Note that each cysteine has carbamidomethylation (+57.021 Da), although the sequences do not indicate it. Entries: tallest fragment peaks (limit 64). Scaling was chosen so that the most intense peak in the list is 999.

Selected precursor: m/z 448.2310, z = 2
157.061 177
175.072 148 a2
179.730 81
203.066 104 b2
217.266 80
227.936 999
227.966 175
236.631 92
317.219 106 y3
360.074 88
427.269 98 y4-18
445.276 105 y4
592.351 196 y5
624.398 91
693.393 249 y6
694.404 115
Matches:
#1 SDTFQGLK (0.99)
Mods: none | Theoretical neutral mass: 894.4447 Da | Mass error: +3.1 ppm | Share of listed intensity explained: 35% | Cleavages seen: 4 of 7 | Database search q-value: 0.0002 | From protein: Osteomodulin (Prelp, A0AAX6PWX8) | Neutral mass: 894.447 Da | Residues the ladder does not order: S1-D2, G6-K8

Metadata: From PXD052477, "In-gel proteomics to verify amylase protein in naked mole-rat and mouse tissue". Organisms in this study: Mus musculus and Heterocephalus glaber. Recorded for this sample: extract: in-gel tryptic digest. The sample was digested using trypsin. Fragment spectra were generated by HCD and measured on Orbitrap Exploris 480.